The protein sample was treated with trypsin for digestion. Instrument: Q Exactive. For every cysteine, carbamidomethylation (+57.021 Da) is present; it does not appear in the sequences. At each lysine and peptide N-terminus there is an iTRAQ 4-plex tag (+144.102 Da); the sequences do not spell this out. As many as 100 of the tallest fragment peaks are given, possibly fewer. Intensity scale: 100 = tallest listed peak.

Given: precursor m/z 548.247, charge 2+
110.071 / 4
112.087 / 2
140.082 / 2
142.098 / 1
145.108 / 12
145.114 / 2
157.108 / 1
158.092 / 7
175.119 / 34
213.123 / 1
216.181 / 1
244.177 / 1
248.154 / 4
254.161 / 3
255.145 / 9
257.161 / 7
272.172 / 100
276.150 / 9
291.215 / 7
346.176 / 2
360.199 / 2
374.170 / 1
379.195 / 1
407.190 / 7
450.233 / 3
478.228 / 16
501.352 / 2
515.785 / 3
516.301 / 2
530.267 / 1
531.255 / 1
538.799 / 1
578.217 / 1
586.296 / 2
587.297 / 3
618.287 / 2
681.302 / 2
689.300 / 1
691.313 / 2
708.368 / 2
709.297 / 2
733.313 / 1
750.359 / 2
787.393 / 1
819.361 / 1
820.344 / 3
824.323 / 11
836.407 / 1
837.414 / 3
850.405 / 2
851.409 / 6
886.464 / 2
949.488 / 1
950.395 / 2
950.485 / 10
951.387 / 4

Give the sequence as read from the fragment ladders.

The precursor's neutral mass is 1094.479 Da, given m/z 548.247 and charge 2+.

y series, read from the C-terminus, beginning at water plus a proton (19.018):
y1 175.119: +156.101 = R
y2 272.172: +97.053 = P
y? 689.300: +417.128 = a gap, not read here
y? 820.344: +131.044 = M
Taking the last y ion from MH+ leaves 275.14 = M with the terminal +144.10

b-ion ladder, read starting at the N-terminus, from a single proton (1.007):
b1 276.150: +275.143 = M with the terminal +144.10
b2 407.190: +131.040 = M
b3 478.228: +71.038 = A
b5 709.297: +231.069 = a gap (could be A + C(+57.02), in either order)
b6 824.323: +115.026 = D
MH+ minus water minus the last b ion: 253.15 = a gap (could be P + R, in either order)

Sequence with mass gaps: MMA[gap 231.069]DPR.

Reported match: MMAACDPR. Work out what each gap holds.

The gap of 231.069 is AC(+57.02), calculated 231.068.
Whole peptide: calculated 1094.479 Da, measured 1094.479.

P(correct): 99%
Identified fragments: 112.087 -> immonium R-NH3, 145.108 -> tag ion, 157.108 -> y1-H2O, 158.092 -> y1-NH3, 175.119 -> y1, 248.154 -> a1, 254.161 -> y2-H2O, 255.145 -> y2-NH3, 272.172 -> y2, 276.150 -> b1, 379.195 -> a2, 407.190 -> b2, 450.233 -> a3, 478.228 -> b3, 531.255 -> b4-H2O, 681.302 -> a5, 689.300 -> y6, 709.297 -> b5, 820.344 -> y7, 824.323 -> b6